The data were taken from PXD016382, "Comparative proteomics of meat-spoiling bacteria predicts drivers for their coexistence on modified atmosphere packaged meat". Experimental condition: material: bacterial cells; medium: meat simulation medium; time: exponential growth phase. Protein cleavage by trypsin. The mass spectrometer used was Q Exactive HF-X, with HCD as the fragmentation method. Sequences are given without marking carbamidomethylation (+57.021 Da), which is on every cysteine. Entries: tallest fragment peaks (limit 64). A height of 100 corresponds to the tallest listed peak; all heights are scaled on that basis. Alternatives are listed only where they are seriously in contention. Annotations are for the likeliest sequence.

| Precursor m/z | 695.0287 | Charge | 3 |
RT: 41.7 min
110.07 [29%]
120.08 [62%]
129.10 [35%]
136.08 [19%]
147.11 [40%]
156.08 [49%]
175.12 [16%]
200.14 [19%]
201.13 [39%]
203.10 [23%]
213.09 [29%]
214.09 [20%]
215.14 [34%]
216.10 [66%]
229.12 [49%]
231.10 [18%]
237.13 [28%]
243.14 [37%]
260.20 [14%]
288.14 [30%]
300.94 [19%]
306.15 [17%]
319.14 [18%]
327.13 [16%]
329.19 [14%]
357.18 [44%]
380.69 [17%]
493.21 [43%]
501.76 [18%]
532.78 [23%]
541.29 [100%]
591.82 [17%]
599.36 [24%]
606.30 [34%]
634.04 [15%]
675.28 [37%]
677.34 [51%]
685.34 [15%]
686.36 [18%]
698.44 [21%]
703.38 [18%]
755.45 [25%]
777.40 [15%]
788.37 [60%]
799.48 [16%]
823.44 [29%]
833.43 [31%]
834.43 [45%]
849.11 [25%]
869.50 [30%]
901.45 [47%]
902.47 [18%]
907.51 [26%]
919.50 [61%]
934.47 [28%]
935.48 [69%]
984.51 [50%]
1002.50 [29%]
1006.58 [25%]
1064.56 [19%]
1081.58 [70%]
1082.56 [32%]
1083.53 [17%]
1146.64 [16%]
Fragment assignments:
541.29: y10++
1081.58: y10
788.37: b7
901.45: b8
147.11: y1
675.28: b6
129.10: y1-H2O
869.50: y8
1002.50: b9
213.09: b2-H2O
110.07: immonium H
755.45: y7
532.78: y10-NH3++
203.10: a2
698.44: y6
136.08: immonium Y
1064.56: y10-NH3
231.10: b2
501.76: b9++
591.82: y11++
327.13: PDN internal
260.20: y2
Interpretation: TESGHYIITPDNGSLTHIK
Confidence: very high, 99%
Modifications: none | Elemental formula: C91H143N25O31 | Calculated monoisotopic mass: 2082.0382 Da | Explained intensity: 36% | Cleavages seen: 10 of 18 | Observed mass: 2082.064 Da | Order not shown by the fragments: T1-E2, S3-Y6, P10-D11, S14-H17